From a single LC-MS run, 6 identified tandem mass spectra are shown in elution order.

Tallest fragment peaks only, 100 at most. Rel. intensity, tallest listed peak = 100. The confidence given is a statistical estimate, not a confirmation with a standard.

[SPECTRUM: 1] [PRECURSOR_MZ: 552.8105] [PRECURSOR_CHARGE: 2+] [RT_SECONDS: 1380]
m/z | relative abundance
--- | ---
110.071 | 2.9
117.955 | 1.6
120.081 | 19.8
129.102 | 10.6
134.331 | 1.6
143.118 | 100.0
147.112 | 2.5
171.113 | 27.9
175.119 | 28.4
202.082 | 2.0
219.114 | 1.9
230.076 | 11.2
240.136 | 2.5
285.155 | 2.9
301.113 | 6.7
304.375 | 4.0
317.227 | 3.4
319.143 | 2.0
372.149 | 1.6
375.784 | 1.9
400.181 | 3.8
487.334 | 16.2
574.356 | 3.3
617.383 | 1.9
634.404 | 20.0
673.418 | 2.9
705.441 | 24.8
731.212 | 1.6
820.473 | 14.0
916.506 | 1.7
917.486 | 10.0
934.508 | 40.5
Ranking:
1. AVNDAFGIK(+14.02)R (strong, 90%)
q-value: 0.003
What each peak is: 175.119 [y1]; 317.227 [y2]; 487.334 [y4]; 634.404 [y5]; 705.441 [y6]; 820.473 [y7]; 934.508 [y8]; 171.113 [b2]; 285.155 [b3]; 400.181 [b4]; 617.383 [y5-17]; 916.506 [y8-18]; 917.486 [y8-17]; 143.118 [a2]; 202.082 [int(ND-28)]; 219.114 [int(AF)]; 230.076 [int(ND)]; 301.113 [int(NDA)]; 120.081 [F immonium]

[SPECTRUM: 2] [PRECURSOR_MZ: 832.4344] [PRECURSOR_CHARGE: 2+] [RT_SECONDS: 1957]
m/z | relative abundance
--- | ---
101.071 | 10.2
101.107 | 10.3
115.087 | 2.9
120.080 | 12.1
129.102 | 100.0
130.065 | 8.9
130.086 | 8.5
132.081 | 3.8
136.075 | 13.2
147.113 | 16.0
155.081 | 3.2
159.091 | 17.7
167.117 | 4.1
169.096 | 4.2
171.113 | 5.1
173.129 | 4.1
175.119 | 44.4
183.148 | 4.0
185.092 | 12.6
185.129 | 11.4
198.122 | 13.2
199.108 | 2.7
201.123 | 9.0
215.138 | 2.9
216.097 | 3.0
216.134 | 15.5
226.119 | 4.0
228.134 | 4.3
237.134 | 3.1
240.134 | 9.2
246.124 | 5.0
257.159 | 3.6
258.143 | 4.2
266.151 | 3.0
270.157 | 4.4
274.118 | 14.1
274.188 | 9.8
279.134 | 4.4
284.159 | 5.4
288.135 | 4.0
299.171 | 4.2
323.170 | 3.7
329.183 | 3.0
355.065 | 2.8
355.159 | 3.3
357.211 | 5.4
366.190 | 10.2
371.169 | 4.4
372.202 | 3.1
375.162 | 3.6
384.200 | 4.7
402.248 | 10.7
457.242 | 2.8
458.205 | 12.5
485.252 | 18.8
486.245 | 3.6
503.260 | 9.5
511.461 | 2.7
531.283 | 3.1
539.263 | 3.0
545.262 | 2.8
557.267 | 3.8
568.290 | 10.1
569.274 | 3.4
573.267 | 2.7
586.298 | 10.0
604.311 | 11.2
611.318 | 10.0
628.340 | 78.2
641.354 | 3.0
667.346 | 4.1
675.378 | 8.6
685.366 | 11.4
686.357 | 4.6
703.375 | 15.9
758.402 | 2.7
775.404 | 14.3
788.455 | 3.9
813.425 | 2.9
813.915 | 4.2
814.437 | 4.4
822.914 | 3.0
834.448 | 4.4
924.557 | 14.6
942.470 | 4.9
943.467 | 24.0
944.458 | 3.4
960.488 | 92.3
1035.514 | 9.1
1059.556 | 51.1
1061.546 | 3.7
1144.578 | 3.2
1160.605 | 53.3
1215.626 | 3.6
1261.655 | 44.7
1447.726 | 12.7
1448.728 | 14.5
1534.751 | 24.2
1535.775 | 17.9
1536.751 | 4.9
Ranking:
1. KSWTTVQGFPEQVR with an M+1 precursor (very strong, 99%)
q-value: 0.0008
What each peak is: 175.119 [y1]; 274.188 [y2]; 402.248 [y3]; 531.283 [y4]; 628.340 [y5]; 775.404 [y6]; 960.488 [y8]; 1059.556 [y9]; 1160.605 [y10]; 1261.655 [y11]; 1447.726 [y12]; 1534.751 [y13]; 216.134 [b2]; 503.260 [b4]; 604.311 [b5]; 703.375 [b6]; 1035.514 [b9]; 257.159 [y2-17]; 611.318 [y5-17]; 942.470 [y8-18]; 943.467 [y8-17]; 198.122 [b2-18]; 199.108 [b2-17]; 384.200 [b3-18]; 485.252 [b4-18]; 586.298 [b5-18]; 685.366 [b6-18]; 686.357 [b6-17]; 813.425 [b7-18]; 101.107 [a1]; 675.378 [a6]; 822.914 [precursor-18(2+)]; 173.129 [int(TV-28)]; 201.123 [int(TV)]; 228.134 [int(VQ)]; 246.124 [int(SW-28)]; 274.118 [int(SW)]; 288.135 [int(WT)]; 329.183 [int(TVQ)]; 355.159 [int(PEQ)]; 375.162 [int(SWT)]; 101.071 [Q immonium]; 120.080 [F immonium]; 159.091 [W immonium]; 1448.728 [y12 13C]

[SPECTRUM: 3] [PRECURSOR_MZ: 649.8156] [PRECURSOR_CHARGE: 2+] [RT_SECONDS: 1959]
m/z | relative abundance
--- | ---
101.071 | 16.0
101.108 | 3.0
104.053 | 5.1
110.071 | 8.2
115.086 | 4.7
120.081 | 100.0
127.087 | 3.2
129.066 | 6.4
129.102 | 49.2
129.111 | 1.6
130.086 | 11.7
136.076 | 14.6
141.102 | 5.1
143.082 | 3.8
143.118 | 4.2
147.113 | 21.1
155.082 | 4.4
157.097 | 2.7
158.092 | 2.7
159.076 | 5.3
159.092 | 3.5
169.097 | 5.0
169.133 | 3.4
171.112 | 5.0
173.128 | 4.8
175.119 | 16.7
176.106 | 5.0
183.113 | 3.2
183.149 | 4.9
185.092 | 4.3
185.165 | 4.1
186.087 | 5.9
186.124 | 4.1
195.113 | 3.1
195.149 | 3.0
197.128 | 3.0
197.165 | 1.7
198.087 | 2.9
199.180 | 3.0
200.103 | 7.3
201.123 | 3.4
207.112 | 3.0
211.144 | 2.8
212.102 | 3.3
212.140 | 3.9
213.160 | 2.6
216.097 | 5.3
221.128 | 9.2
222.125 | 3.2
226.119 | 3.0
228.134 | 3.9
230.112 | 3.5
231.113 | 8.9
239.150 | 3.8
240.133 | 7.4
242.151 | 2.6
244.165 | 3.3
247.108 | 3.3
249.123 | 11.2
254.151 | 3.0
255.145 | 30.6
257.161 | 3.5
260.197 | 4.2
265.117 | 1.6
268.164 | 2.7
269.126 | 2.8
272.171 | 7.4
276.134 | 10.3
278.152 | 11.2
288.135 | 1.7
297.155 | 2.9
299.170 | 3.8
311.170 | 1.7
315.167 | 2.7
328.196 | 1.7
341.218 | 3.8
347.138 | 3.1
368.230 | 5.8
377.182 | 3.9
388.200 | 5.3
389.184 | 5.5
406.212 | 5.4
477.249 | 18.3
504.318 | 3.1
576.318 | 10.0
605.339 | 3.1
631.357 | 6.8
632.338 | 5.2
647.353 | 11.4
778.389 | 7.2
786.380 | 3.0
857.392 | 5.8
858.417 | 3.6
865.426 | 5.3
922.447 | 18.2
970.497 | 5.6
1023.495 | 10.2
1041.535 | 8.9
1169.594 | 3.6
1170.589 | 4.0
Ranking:
1. GAFTGSMAVAQMK (very strong, 99%)
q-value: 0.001
What each peak is: 147.113 [y1]; 278.152 [y2]; 406.212 [y3]; 477.249 [y4]; 576.318 [y5]; 647.353 [y6]; 778.389 [y7]; 865.426 [y8]; 922.447 [y9]; 1023.495 [y10]; 129.066 [b2]; 276.134 [b3]; 377.182 [b4]; 129.102 [y1-18]; 130.086 [y1-17]; 388.200 [y3-18]; 389.184 [y3-17]; 101.071 [a2]; 242.151 [int(AVA)]; 299.170 [int(VAQ)]; 347.138 [int(GSMA)]; 101.108 [K immonium]; 104.053 [M immonium]; 120.081 [F immonium]

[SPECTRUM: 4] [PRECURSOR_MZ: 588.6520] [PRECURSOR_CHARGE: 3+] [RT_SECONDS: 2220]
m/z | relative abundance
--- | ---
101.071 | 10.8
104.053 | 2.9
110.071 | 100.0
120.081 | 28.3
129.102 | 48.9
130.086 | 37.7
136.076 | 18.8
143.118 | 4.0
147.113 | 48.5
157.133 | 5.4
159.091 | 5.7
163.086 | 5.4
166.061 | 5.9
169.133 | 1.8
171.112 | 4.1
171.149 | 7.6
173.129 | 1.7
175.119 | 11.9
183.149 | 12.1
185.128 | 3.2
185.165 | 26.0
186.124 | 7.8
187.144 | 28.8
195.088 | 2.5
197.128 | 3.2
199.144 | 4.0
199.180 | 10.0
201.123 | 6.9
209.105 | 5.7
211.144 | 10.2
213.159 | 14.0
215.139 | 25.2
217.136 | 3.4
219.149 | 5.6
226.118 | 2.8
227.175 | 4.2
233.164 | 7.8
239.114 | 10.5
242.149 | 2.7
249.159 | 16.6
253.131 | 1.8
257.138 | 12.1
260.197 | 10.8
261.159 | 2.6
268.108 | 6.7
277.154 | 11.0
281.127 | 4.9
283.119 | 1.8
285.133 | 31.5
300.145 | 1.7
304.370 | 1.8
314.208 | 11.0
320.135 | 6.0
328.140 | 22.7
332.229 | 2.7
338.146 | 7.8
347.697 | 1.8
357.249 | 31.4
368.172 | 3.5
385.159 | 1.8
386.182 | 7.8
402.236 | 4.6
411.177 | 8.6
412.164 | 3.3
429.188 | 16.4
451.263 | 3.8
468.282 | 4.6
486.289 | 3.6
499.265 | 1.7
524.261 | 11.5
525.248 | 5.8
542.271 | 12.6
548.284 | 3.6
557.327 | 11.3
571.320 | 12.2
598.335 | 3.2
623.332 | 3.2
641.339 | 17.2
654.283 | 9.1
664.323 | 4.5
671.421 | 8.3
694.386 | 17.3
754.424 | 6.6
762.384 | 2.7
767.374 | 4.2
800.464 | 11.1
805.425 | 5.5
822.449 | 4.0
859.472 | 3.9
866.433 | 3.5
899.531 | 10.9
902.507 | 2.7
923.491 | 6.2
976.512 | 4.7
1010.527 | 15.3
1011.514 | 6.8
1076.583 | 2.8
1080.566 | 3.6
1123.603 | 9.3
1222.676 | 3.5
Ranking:
1. (+43.01)-FHTIVISTQHAEPLK (strong, 85%)
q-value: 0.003
What each peak is: 147.113 [y1]; 260.197 [y2]; 357.249 [y3]; 486.289 [y4]; 557.327 [y5]; 694.386 [y6]; 347.697 [y6(2+)]; 822.449 [y7]; 923.491 [y8]; 1010.527 [y9]; 1123.603 [y10]; 1222.676 [y11]; 328.140 [b2]; 429.188 [b3]; 542.271 [b4]; 641.339 [b5]; 754.424 [b6]; 129.102 [y1-18]; 130.086 [y1-17]; 468.282 [y4-18]; 805.425 [y7-17]; 411.177 [b3-18]; 524.261 [b4-18]; 623.332 [b5-18]; 163.086 [a1]; 300.145 [a2]; 173.129 [int(IS-28)]; 183.149 [int(PL-28)]; 185.165 [int(IV-28)]; 187.144 [int(TI-28)]; 197.128 [int(TI-18)]; 201.123 [int(IS)]; 209.105 [int(HA)]; 211.144 [int(PL)]; 213.159 [int(IV)]; 215.139 [int(TI)]; 239.114 [int(HT)]; 314.208 [int(TIV)]; 320.135 [int(HAE-18)]; 338.146 [int(HAE)]; 451.263 [int(HTIV)]; 101.071 [Q immonium]; 110.071 [H immonium]; 120.081 [F immonium]

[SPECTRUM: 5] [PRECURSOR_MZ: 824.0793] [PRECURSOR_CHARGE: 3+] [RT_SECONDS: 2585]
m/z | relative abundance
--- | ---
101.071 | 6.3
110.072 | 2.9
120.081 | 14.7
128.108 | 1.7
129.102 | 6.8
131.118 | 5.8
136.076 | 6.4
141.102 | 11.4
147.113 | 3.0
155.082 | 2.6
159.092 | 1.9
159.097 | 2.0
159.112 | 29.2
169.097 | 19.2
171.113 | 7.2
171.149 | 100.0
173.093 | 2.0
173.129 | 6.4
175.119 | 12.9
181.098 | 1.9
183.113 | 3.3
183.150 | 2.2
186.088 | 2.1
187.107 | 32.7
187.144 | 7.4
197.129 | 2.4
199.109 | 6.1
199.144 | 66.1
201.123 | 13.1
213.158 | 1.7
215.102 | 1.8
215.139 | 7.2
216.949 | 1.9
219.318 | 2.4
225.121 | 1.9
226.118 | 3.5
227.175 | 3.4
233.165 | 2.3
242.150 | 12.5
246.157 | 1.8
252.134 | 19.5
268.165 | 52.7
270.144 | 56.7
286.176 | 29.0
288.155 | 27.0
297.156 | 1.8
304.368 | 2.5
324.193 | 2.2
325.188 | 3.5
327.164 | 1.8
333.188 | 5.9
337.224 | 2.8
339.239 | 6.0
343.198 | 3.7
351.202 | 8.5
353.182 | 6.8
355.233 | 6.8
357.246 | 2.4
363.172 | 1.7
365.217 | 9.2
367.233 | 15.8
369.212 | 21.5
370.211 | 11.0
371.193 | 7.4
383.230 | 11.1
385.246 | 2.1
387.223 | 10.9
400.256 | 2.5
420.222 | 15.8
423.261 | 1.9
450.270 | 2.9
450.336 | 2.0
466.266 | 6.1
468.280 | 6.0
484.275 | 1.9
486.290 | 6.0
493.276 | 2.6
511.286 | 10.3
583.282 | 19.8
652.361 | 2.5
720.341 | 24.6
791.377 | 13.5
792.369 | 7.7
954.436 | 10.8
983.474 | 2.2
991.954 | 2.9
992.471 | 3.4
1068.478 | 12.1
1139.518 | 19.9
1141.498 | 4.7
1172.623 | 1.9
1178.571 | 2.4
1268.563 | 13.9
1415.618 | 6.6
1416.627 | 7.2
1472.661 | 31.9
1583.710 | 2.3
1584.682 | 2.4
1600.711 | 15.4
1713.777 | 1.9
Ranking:
1. VVSVTPATLQGFEANYAHYSSAR with an M+2 precursor (very strong, 99%)
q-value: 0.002
Source protein: Mei2-like C-terminal RNA recognition motif domain-containing protein (PCOR1329_LOCUS50203, A0ABN9UNQ7)
What each peak is: 175.119 [y1]; 246.157 [y2]; 333.188 [y3]; 420.222 [y4]; 583.282 [y5]; 720.341 [y6]; 791.377 [y7]; 954.436 [y8]; 1068.478 [y9]; 1139.518 [y10]; 1268.563 [y11]; 1415.618 [y12]; 1472.661 [y13]; 1600.711 [y14]; 1713.777 [y15]; 991.954 [y18(2+)]; 199.144 [b2]; 286.176 [b3]; 385.246 [b4]; 486.290 [b5]; 268.165 [b3-18]; 367.233 [b4-18]; 468.280 [b5-18]; 171.149 [a2]; 357.246 [a4]; 141.102 [int(PA-28)]; 155.082 [int(AT-18)]; 159.112 [int(VS-28)]; 169.097 [int(PA)]; 171.113 [int(TP-28)]; 173.093 [int(AT)]; 173.129 [int(VT-28)]; 181.098 [int(TP-18)]; 183.113 [int(VT-18)]; 186.088 [int(QG)]; 187.107 [int(VS)]; 187.144 [int(TL-28)]; 197.129 [int(TL-18)]; 199.109 [int(TP)]; 201.123 [int(VT)]; 215.139 [int(TL)]; 242.150 [int(LQ)]; 252.134 [int(TPA-18)]; 270.144 [int(TPA)]; 288.155 [int(SVT)]; 325.188 [int(TLQ-18)]; 343.198 [int(TLQ)]; 369.212 [int(VTPA)]; 371.193 [int(TPAT)]; 383.230 [int(PATL)]; 387.223 [int(VSVT)]; 511.286 [int(PATLQ)]; 101.071 [Q immonium]; 110.072 [H immonium]; 120.081 [F immonium]; 136.076 [Y immonium]; 1416.627 [y12 13C]

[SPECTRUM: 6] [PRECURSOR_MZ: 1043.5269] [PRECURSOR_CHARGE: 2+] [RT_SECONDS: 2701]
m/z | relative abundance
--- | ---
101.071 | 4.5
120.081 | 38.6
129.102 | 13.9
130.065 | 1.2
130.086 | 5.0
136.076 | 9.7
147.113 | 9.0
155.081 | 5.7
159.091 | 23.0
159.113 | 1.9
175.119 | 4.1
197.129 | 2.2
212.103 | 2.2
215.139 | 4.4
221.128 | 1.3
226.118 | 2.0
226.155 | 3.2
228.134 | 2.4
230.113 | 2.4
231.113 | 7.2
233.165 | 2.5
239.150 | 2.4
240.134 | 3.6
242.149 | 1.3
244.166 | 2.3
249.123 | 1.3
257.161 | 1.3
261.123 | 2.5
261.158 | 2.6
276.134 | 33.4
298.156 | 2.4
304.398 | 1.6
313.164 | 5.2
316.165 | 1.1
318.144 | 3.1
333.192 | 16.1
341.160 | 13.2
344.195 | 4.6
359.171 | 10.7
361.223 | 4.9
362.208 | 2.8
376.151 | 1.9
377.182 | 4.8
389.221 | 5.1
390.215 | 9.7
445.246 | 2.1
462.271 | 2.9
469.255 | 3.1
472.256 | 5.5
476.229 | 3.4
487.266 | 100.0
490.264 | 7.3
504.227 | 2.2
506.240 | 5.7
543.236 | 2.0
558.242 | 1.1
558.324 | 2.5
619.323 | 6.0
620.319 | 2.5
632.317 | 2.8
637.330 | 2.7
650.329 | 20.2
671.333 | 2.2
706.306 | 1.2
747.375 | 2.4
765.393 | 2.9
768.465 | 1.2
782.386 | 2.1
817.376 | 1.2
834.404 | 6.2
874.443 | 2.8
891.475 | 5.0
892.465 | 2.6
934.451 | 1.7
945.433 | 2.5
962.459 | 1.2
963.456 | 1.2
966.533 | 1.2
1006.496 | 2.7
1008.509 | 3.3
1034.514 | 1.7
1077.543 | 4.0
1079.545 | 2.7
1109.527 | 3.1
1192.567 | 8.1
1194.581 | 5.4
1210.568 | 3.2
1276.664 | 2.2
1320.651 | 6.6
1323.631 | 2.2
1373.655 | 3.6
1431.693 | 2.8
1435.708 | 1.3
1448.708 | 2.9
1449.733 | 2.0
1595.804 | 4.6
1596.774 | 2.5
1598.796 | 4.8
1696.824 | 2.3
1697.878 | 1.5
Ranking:
1. GAFLTFQKDADQIYPGWK with an M+1 precursor (very strong, 99%)
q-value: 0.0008
What each peak is: 147.113 [y1]; 333.192 [y2]; 390.215 [y3]; 487.266 [y4]; 650.329 [y5]; 891.475 [y7]; 1006.496 [y8]; 1077.543 [y9]; 1192.567 [y10]; 1320.651 [y11]; 1448.708 [y12]; 1595.804 [y13]; 1696.824 [y14]; 276.134 [b3]; 389.221 [b4]; 490.264 [b5]; 637.330 [b6]; 765.393 [b7]; 1008.509 [b9]; 1079.545 [b10]; 1194.581 [b11]; 1435.708 [b13]; 1598.796 [b14]; 129.102 [y1-18]; 130.086 [y1-17]; 316.165 [y2-17]; 469.255 [y4-18]; 874.443 [y7-17]; 1431.693 [y12-17]; 472.256 [b5-18]; 619.323 [b6-18]; 747.375 [b7-18]; 101.071 [a2]; 361.223 [a4]; 462.271 [a5]; 1034.514 [precursor-17(2+)]; 155.081 [int(PG)]; 197.129 [int(LT-18)]; 215.139 [int(LT)]; 221.128 [int(TF-28)]; 231.113 [int(TF-18)]; 233.165 [int(FL-28)]; 242.149 [int(QI)]; 249.123 [int(TF)]; 257.161 [int(QK)]; 261.123 [int(YP)]; 261.158 [int(FL)]; 318.144 [int(YPG)]; 341.160 [int(PGW)]; 344.195 [int(FLT-18)]; 359.171 [int(TFQ-18)]; 362.208 [int(FLT)]; 377.182 [int(TFQ)]; 504.227 [int(YPGW)]; 120.081 [F immonium]; 136.076 [Y immonium]; 159.091 [W immonium]

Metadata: The sample material stems from Prorocentrum donghaiense. Conditions of this sample: material: cells (field phytoplankton); setting: coastal sea, dinoflagellate bloom area; extract: tryptic peptides, high-pH reversed-phase fraction. Digestion was done with trypsin. Acquisition: HCD on Q Exactive HF.